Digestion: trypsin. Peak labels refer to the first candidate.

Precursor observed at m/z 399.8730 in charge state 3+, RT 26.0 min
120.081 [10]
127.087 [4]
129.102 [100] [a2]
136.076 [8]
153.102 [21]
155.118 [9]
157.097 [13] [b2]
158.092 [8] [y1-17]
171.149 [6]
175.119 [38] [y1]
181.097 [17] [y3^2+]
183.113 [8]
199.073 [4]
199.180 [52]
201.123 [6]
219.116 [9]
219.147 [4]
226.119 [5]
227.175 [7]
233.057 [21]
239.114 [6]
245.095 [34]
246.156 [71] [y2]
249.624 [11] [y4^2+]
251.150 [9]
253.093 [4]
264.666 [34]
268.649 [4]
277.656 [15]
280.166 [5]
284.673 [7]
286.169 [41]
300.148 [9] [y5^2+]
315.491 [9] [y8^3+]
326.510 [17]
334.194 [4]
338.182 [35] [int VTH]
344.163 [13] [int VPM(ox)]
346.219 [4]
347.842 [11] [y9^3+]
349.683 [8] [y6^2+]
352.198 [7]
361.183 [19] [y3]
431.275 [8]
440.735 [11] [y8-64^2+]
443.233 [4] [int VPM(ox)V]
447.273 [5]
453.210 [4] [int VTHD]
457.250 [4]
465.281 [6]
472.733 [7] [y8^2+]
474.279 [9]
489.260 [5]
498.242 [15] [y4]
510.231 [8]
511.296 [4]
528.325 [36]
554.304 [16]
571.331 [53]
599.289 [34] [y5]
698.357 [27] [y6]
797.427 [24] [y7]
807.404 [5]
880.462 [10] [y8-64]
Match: GVPM(ox)VVTHDAR
Certainty: firm, 99%
Modifications: oxidation on M4
Molecular formula: C50H84N16O16S
Error: -0.0 ppm
Share of listed intensity explained: 49%
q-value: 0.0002
Source protein: 40S ribosomal protein S4 (PTSG_09663, F2ULM6)
Location: 135-145
Neutral mass: 1196.597 Da